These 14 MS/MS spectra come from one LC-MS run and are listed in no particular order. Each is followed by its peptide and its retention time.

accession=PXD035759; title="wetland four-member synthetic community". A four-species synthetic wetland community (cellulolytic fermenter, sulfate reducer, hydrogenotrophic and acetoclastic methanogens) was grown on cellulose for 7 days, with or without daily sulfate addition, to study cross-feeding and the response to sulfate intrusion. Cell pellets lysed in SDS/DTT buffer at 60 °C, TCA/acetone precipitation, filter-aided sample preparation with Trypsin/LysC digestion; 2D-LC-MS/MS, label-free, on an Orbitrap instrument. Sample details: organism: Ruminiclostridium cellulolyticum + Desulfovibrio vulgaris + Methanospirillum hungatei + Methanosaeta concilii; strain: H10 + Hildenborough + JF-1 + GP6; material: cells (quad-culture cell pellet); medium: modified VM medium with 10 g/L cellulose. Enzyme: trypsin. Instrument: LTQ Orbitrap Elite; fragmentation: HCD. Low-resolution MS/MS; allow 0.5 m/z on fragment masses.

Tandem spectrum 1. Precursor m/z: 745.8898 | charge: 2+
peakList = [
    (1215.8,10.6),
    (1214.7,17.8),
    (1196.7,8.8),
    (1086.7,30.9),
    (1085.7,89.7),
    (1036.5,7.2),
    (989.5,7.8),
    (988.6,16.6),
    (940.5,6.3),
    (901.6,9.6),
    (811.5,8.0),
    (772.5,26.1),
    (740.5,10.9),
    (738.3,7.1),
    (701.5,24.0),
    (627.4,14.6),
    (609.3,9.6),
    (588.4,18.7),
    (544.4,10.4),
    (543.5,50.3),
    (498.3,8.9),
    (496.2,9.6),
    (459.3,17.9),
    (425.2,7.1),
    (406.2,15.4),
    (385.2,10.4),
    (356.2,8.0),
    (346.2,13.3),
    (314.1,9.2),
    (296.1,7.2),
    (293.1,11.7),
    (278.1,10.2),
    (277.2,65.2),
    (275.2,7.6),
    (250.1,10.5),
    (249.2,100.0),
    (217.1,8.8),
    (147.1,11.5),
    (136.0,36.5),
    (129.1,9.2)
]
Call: LYEPSEALELAQK [99%]
Peaks accounted for:
129.1  y1-18
136.0  immonium Y
147.1  y1
249.2  a2
275.2  y2
277.2  b2
346.2  y3
406.2  b3
459.3  y4
543.5  y10^2+
588.4  y5
701.5  y6
772.5  y7
901.6  y8
988.6  y9
989.5  y9 M+1
1085.7  y10
1086.7  y10 M+1
1196.7  y11-18
1214.7  y11
1215.8  y11 M+1
tR = 38.0 min

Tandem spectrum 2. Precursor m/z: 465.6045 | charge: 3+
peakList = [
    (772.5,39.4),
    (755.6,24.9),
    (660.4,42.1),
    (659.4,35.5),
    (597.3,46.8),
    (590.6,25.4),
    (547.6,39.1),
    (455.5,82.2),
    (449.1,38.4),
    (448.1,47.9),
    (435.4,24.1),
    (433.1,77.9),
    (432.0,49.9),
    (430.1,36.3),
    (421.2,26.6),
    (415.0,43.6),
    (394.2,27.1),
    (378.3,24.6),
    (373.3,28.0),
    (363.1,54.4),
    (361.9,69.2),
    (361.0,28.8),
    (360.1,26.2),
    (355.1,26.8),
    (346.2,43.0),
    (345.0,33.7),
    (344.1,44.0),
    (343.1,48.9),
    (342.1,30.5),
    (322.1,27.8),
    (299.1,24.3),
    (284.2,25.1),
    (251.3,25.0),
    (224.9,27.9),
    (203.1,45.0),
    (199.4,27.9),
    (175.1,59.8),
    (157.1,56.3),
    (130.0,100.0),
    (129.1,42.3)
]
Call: TTVALHIIAEAQK [99%]
Peaks accounted for:
129.1  y1-18
175.1  a2
203.1  b2
284.2  b3-18
346.2  y3
355.1  b4-18
373.3  b4
432.0  y12^3+
455.5  y8^2+
547.6  y10^2+
597.3  y11^2+
659.4  y6
772.5  y7
tR = 56.7 min

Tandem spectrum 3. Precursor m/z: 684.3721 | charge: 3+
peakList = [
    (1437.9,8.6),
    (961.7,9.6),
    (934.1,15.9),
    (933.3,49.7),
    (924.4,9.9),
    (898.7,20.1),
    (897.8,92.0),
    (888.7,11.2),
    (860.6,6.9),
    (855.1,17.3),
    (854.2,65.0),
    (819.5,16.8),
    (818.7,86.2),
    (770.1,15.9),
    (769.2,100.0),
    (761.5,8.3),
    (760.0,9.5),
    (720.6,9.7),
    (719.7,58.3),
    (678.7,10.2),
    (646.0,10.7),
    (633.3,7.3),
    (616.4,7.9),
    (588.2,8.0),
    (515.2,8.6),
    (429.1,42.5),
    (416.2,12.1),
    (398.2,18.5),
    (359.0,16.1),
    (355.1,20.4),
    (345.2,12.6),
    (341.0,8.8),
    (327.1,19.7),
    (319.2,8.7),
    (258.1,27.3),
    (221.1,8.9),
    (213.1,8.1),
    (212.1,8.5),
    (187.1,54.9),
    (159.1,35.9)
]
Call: DAASAVVFDTLTVKAKDATK [99%]
Peaks accounted for:
159.1  a2
187.1  b2
258.1  b3
319.2  y3
327.1  b4-18
345.2  b4
359.0  y10^3+
398.2  b5-18
416.2  b5
515.2  b6
588.2  y11^2+
633.3  y6
646.0  y12^2+ or b13^2+
678.7  parent-18^3+
719.7  y13^2+
760.0  y14-18^2+
761.5  y7 or b8
769.2  y14^2+
818.7  y15^2+
854.2  y16^2+
860.6  y8
888.7  y17-18^2+
897.8  y17^2+
933.3  y18^2+
961.7  y9
1437.9  y13
tR = 43.3 min

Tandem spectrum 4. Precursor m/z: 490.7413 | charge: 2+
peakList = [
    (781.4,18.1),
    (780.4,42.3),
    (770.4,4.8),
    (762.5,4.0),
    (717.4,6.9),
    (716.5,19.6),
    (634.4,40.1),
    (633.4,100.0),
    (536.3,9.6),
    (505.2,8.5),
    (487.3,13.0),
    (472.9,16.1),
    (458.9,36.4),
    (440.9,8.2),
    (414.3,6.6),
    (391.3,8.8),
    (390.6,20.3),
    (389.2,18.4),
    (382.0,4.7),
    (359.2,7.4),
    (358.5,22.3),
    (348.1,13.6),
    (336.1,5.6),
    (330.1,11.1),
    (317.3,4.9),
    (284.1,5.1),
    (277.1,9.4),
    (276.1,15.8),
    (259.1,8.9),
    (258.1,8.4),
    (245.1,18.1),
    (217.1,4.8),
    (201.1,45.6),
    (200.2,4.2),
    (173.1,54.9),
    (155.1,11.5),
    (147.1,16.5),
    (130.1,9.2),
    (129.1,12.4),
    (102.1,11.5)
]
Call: AEM[+15.9949]PFIEK [99%]
Peaks accounted for:
129.1  y1-18
147.1  y1
173.1  a2
201.1  b2
258.1  y2-18
259.1  y2-17
276.1  y2
317.3  y5^2+
330.1  b3-18
348.1  b3
389.2  y3
390.6  y6^2+
536.3  y4
633.4  y5
634.4  y5 M+1
762.5  y6-18
780.4  y6
781.4  y6 M+1
tR = 16.3 min

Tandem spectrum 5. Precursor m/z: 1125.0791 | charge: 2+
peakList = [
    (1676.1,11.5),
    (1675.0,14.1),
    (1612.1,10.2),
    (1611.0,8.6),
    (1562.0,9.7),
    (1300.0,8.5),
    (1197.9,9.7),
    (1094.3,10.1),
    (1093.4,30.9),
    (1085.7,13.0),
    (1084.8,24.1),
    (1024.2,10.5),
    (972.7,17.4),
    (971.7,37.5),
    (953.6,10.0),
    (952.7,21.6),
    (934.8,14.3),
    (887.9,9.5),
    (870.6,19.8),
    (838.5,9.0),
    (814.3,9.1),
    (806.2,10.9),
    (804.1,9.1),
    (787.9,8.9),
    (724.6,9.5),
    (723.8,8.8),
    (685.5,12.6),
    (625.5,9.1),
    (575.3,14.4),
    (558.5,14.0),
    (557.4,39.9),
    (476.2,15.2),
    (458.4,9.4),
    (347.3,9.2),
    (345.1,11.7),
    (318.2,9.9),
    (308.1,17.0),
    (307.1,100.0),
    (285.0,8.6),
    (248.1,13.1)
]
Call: AMDSAVNDM[+15.9949]TLITGQKPIVTK [99%]
Peaks accounted for:
248.1  y2
318.2  b3
347.3  y3
476.2  b5
557.4  y5
558.5  y5 M+1
575.3  b6
685.5  y6
723.8  y13^2+
870.6  y8
971.7  y9
972.7  y9 M+1
1024.2  y19^2+
1084.8  y10
1085.7  y10 M+1
1197.9  y11
1675.0  y15
1676.1  y15 M+1
tR = 32.1 min

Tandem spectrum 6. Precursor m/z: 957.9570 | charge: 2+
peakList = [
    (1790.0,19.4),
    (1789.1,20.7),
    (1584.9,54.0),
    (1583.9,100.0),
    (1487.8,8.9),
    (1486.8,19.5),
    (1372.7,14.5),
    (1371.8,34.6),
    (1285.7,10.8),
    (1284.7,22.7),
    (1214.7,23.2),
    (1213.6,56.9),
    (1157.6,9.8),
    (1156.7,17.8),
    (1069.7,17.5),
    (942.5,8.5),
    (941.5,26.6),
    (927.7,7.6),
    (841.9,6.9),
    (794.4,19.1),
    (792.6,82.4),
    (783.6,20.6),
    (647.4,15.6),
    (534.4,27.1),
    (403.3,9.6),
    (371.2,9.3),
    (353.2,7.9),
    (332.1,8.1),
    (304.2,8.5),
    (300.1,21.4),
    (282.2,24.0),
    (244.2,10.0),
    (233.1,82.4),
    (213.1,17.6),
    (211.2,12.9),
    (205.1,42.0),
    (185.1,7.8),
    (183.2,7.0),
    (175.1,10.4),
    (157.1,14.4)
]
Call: TMVPDSAGSQFFIMVER [99%]
Peaks accounted for:
157.1  y1-18
175.1  y1
205.1  a2
233.1  b2
304.2  y2 or a3
332.1  b3
403.3  y3
534.4  y4
647.4  y5
783.6  y14-18^2+
792.6  y14^2+
794.4  y6
841.9  y15^2+
941.5  y7
942.5  y7 M+1
1069.7  y8
1156.7  y9
1157.6  y9 M+1
1213.6  y10
1214.7  y10 M+1
1284.7  y11
1285.7  y11 M+1
1371.8  y12
1372.7  y12 M+1
1486.8  y13
1487.8  y13 M+1
1583.9  y14
1584.9  y14 M+1
tR = 50.6 min

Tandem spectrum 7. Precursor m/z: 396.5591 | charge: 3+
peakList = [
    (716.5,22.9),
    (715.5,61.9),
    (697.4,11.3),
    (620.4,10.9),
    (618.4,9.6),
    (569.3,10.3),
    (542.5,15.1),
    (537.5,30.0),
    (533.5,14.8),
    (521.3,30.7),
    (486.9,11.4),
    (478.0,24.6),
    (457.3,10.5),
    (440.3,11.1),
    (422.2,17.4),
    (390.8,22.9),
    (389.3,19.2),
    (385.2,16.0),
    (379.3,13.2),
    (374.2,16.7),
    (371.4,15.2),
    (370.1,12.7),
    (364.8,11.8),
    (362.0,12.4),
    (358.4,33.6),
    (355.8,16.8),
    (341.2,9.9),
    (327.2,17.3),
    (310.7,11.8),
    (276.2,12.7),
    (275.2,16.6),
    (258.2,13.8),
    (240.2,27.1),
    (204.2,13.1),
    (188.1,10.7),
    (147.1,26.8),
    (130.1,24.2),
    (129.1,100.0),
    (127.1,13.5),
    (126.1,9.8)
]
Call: NTEKPTKLEK [99%]
Peaks accounted for:
129.1  y1-18
147.1  y1
188.1  a2
258.2  y2-18
327.2  b3-18 or b6-18^2+
358.4  y6^2+
389.3  y3
390.8  parent-18^3+
422.2  y7^2+
486.9  y8^2+
521.3  b9^2+
537.5  y9^2+
618.4  y5
715.5  y6
716.5  y6 M+1
tR = 10.1 min

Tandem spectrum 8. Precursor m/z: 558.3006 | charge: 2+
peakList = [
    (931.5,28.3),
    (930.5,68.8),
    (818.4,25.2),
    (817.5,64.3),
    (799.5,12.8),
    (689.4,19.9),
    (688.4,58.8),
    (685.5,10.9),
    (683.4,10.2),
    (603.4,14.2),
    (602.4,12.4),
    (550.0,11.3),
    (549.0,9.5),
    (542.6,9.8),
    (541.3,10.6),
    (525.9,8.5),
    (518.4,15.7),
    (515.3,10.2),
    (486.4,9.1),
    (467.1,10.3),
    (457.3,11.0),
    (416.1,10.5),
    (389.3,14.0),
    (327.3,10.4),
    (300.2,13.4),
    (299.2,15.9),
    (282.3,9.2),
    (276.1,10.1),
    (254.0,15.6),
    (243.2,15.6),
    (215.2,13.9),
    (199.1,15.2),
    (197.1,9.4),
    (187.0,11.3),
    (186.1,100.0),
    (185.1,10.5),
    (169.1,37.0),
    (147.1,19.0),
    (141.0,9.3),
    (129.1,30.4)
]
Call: GQIEGIEIEK [99%]
Peaks accounted for:
129.1  y1-18
147.1  y1
169.1  b2-17
186.1  b2
276.1  y2
299.2  b3
389.3  y3
518.4  y4
688.4  y6
689.4  y6 M+1
799.5  y7-18
817.5  y7
818.4  y7 M+1
930.5  y8
931.5  y8 M+1
tR = 25.8 min

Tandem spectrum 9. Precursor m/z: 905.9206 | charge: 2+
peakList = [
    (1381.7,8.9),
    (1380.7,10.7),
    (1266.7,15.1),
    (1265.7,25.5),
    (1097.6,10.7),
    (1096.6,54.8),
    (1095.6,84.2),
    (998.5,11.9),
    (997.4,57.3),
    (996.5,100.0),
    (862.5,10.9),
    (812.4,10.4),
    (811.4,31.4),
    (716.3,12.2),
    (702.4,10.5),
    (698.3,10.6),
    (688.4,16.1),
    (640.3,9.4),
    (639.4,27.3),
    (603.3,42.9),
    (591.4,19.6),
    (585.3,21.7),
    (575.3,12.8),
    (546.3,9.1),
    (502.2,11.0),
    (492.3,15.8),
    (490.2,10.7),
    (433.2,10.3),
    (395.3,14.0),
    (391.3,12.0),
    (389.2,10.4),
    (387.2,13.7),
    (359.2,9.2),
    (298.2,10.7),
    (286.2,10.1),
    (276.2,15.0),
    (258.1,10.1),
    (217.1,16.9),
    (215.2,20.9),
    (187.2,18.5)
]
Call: ITDTDGIVGQGDFTDEK [99%]
Peaks accounted for:
187.2  a2
215.2  b2
258.1  y2-18
276.2  y2
391.3  y3
492.3  y4
546.3  b5
575.3  a6
585.3  b6-18
603.3  b6
639.4  y5
640.3  y5 M+1
688.4  a7
698.3  b7-18
716.3  b7
811.4  y7
812.4  y7 M+1
996.5  y9
997.4  y9 M+1
1095.6  y10
1096.6  y10 M+1
1265.7  y12
1266.7  y12 M+1
1380.7  y13
1381.7  y13 M+1
tR = 31.3 min

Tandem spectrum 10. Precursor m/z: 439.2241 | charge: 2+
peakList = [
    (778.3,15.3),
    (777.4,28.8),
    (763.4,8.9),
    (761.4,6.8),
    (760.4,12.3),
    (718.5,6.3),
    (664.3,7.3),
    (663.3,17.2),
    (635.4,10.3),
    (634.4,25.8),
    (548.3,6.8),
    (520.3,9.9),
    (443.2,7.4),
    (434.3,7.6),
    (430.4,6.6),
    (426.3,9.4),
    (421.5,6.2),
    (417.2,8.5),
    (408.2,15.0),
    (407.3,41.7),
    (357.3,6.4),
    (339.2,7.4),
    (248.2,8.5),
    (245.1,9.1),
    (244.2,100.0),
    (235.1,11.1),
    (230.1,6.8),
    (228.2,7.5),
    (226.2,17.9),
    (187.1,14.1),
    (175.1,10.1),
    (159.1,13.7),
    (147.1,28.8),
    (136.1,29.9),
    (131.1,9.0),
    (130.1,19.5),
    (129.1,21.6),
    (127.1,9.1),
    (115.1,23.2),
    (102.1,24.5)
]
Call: GGENIYPK [99%]
Peaks accounted for:
115.1  b2
129.1  y1-18
136.1  immonium Y
147.1  y1
226.2  y2-18 or b3-18
244.2  y2
407.3  y3
408.2  y3 M+1
430.4  parent-18^2+
443.2  a5
520.3  y4
634.4  y5
635.4  y5 M+1
763.4  y6
tR = 12.6 min

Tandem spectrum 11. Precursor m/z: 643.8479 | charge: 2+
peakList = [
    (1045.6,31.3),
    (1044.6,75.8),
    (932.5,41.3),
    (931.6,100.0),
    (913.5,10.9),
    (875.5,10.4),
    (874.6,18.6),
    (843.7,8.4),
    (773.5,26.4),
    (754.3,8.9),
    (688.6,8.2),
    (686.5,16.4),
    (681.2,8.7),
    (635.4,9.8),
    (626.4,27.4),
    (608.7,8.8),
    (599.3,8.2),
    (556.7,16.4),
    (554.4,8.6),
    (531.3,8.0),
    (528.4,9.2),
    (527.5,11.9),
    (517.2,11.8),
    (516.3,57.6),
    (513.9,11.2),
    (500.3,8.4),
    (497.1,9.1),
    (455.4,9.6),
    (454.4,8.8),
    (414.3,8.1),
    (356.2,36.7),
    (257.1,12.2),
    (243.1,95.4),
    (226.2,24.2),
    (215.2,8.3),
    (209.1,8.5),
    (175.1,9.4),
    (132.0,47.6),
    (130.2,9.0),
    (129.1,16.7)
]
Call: NQIGTSGIPMIR [99%]
Peaks accounted for:
175.1  y1
215.2  a2
226.2  b2-17
243.1  b2
356.2  b3
513.9  y10-18^2+
516.3  y4
517.2  y4 M+1
686.5  y6
773.5  y7
874.6  y8
875.5  y8 M+1
913.5  y9-18
931.6  y9
932.5  y9 M+1
1044.6  y10
1045.6  y10 M+1
tR = 32.8 min

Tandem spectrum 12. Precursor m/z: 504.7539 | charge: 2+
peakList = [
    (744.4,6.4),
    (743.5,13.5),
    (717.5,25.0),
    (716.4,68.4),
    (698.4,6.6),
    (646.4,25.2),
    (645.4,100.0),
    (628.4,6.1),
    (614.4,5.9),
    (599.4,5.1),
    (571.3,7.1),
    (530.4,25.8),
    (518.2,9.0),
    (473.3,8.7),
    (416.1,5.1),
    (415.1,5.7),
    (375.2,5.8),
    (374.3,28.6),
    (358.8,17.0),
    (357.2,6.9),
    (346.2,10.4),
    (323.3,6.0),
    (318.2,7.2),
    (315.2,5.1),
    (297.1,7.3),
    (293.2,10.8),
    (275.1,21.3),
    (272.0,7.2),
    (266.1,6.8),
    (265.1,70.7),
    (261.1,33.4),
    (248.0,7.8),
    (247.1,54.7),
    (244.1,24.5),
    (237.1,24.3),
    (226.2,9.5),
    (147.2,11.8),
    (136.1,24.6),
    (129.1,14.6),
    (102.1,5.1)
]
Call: EYADGVLNK [99%]
Peaks accounted for:
102.1  a1
129.1  y1-18
136.1  immonium Y
147.2  y1
237.1  y4^2+
244.1  y2-17
261.1  y2
265.1  a2
275.1  b2-18
293.2  b2
323.3  y6^2+
346.2  b3-18
357.2  y3-17
358.8  y7^2+
374.3  y3
375.2  y3 M+1
473.3  y4
518.2  b5-18
530.4  y5
628.4  y6-17
645.4  y6
646.4  y6 M+1
698.4  y7-18
716.4  y7
717.5  y7 M+1
tR = 16.1 min

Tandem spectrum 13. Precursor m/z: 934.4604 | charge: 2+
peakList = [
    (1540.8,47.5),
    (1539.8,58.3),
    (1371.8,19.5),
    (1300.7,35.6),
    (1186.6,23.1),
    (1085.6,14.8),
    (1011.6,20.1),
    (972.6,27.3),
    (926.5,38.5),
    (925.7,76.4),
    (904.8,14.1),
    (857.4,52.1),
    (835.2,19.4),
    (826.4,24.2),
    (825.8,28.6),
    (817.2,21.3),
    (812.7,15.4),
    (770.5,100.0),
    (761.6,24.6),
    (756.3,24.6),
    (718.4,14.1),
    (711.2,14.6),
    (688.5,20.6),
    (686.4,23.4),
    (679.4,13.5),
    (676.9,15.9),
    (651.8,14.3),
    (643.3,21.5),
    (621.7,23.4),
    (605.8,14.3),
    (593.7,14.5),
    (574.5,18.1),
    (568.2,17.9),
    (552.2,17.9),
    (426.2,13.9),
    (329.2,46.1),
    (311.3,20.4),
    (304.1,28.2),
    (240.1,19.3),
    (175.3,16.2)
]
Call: KAEPAANTIDTHVSEER [99%]
Peaks accounted for:
175.3  y1
304.1  y2
311.3  b3-18
329.2  b3
426.2  b4
568.2  b6
593.7  y10^2+
686.4  y12^2+
718.4  b14^2+
756.3  y6
761.6  y14-18^2+
770.5  y14^2+
835.2  y15^2+
857.4  y7
925.7  parent-18^2+
972.6  y8
1011.6  b10
1085.6  y9
1186.6  y10
1300.7  y11
1371.8  y12
1539.8  y14
1540.8  y14 M+1
tR = 17.3 min

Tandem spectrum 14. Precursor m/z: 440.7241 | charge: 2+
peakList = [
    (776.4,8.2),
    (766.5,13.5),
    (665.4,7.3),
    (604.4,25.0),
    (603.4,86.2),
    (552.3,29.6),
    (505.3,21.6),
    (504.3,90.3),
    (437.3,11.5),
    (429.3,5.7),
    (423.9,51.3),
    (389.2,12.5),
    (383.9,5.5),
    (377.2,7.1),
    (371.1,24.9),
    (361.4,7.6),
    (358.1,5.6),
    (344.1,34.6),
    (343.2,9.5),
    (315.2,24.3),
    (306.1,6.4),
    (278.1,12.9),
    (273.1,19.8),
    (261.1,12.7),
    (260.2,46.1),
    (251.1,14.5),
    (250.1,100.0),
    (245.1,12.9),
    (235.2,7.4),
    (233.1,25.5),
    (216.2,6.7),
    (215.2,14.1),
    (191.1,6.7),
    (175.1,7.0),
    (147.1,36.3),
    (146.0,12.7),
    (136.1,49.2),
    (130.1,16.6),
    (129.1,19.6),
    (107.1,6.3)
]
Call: NYVDEIK [99%]
Peaks accounted for:
129.1  y1-18
136.1  immonium Y
147.1  y1
250.1  a2
260.2  y2
278.1  b2
377.2  b3
383.9  y6^2+
389.2  y3
504.3  y4
505.3  y4 M+1
603.4  y5
604.4  y5 M+1
766.5  y6
tR = 19.2 min